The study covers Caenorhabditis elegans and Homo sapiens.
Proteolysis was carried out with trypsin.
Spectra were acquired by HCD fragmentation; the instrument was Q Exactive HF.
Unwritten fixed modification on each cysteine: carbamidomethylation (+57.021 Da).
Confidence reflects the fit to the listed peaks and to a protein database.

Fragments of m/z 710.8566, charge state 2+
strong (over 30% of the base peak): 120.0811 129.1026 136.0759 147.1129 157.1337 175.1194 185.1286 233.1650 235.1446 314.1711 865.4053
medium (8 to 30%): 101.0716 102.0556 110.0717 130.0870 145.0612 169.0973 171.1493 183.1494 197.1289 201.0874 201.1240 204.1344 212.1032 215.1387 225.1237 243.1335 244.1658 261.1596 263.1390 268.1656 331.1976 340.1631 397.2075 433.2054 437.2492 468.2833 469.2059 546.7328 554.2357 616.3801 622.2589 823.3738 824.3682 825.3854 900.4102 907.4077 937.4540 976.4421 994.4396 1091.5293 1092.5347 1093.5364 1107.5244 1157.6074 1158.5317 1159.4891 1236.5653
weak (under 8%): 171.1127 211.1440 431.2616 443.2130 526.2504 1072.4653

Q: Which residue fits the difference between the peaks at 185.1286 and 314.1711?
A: The separation is 129.0425, consistent with glutamate (E) at residue mass 129.0426.

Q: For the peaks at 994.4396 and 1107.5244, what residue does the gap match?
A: The spacing comes out at 113.0848. That corresponds to leucine or isoleucine (L/I), residue mass 113.0841.

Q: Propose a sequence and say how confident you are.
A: ALELEPNQESYK (confidence 99%)

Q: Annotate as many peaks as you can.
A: immonium Q 101.07 | immonium E 102.06 | y1-H2O 129.10 | y1-NH3 130.09 | immonium Y 136.08 | y1 147.11 | a2 157.13 | b2 185.13 | b3 314.17 | internal-PNQ 340.16 | y3 397.21 | y7++ 433.21 | internal-EPNQ 469.21 | y4 526.25 | y7 865.41 | y8-H2O 976.44 | y8 994.44 | y9 1107.52 | y10 1236.57

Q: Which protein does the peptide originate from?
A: SGTA homodimerisation domain-containing protein (sgt-1, Q21746, Caenorhabditis elegans), residues 198 to 209.